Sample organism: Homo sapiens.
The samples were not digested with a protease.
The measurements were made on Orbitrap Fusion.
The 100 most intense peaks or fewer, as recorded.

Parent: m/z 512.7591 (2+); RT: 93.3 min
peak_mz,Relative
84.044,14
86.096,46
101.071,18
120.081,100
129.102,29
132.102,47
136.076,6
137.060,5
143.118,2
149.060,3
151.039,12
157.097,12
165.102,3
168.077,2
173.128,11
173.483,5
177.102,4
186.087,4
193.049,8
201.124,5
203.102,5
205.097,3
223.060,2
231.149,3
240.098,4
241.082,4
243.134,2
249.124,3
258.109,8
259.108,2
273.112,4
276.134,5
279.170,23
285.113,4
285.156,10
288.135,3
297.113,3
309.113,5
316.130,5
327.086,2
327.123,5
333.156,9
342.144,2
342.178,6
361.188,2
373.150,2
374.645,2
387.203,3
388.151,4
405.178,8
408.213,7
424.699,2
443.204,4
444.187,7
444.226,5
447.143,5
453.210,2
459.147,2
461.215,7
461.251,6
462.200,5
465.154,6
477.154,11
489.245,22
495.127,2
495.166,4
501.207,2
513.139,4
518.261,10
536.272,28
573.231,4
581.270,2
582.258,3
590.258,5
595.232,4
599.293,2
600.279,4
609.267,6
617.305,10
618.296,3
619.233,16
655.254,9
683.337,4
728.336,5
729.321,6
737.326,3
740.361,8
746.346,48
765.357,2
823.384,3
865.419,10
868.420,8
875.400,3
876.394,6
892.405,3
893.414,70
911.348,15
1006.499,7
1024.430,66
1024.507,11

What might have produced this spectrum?
1) GVQGFQEFL [99%]

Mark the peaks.
immonium E-H2O at 84.044, immonium L/I at 86.096, immonium Q at 101.071, immonium F at 120.081, a2+ at 129.102, y1+ at 132.102, b2+ at 157.097, internal-GF-CO at 177.102, internal-QG at 186.087, internal-GF at 205.097, internal-QE-H2O at 240.098, internal-QE at 258.109, internal-FQ at 276.134, y2+ at 279.170, b3+ at 285.156, internal-QGF at 333.156, b4+ at 342.178, internal-FQE at 405.178, y3+ at 408.213, internal-QGFQ at 461.215, a5+ at 461.251, internal-GFQE at 462.200, b5+ at 489.245, y4-H2O+ at 518.261, y4+ at 536.272, b6-H2O+ at 599.293, b6-NH3+ at 600.279, b6+ at 617.305, y5+ at 683.337, b7-H2O+ at 728.336, b7-NH3+ at 729.321, y6+ at 740.361, b7+ at 746.346, a8+ at 865.419, y7+ at 868.420, b8-H2O+ at 875.400, b8-NH3+ at 876.394, b8+ at 893.414, prec+ at 1024.507

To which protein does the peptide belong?
Constitutive coactivator of PPAR-gamma-like protein 2 (FAM120C, Q9NX05), residues 2 to 10.